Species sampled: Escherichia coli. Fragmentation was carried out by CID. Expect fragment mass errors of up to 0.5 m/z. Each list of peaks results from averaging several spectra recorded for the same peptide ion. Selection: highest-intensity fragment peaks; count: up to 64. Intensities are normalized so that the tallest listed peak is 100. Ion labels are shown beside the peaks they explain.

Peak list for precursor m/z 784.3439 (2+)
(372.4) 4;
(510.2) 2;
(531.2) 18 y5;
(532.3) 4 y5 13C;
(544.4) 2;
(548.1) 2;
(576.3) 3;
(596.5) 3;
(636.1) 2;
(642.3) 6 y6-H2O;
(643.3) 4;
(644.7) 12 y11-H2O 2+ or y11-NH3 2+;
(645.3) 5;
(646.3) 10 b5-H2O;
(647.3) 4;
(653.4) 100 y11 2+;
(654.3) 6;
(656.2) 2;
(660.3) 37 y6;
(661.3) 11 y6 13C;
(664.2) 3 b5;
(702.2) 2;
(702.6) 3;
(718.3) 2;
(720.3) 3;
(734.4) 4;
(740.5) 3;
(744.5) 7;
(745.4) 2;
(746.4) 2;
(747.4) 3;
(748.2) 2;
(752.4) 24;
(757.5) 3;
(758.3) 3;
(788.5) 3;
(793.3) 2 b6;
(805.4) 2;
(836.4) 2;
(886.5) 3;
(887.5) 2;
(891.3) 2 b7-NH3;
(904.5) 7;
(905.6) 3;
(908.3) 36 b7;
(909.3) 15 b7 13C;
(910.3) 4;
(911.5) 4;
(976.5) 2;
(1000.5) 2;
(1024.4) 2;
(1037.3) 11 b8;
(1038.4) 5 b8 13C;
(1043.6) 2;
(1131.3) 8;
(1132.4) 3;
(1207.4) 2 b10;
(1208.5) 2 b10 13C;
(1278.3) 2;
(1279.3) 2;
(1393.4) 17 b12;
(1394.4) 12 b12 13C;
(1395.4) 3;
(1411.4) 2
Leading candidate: FDNMREDEGLADR (99%)
PTMs: none | Elemental formula: C63H98N20O25S | Bonds covered: 7 of 12 | Protein: Alkyl hydroperoxide reductase C (ahpC, P0AE08) | Stretches of unproven order: F1-D2, N3-R5, G9-L10, A11-D12